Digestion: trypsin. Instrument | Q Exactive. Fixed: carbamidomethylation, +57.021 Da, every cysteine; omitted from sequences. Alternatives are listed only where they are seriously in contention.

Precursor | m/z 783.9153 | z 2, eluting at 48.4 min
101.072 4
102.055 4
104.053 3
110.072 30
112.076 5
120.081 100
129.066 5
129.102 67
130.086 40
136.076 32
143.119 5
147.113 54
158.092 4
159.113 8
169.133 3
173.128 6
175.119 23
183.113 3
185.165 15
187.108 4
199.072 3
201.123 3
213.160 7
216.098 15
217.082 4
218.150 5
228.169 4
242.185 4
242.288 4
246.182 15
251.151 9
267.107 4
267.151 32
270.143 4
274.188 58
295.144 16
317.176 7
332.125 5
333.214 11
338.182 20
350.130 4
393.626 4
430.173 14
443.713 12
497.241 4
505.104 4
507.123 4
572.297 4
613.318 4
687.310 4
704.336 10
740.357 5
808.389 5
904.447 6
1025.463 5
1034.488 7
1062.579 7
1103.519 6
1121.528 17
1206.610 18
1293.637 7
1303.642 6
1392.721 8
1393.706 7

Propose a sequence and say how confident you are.
FFLDREPESISVK - 99%

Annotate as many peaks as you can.
120.08 -> imm F, 129.10 -> y1-H2O, 147.11 -> y1, 130.09 -> y1-NH3, 267.15 -> a2, 1121.53 -> b9, 295.14 -> b2, 246.18 -> y2, 333.21 -> y3, 1034.49 -> b8, 1103.52 -> b9-H2O, 1303.64 -> b11-H2O, 228.17 -> y2-H2O, 613.32 -> int PESISV, 102.06 -> imm E

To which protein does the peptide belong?
OmpA-like domain-containing protein (HMPREF9195_02018, A0AA87NKH6, Treponema medium), residues 305 to 317.

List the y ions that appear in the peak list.
y1, y2 and y3.

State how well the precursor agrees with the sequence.
m/z (calc) = 783.9118; error = +4.5 ppm.

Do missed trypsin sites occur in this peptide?
Missed sites: 1, after R5.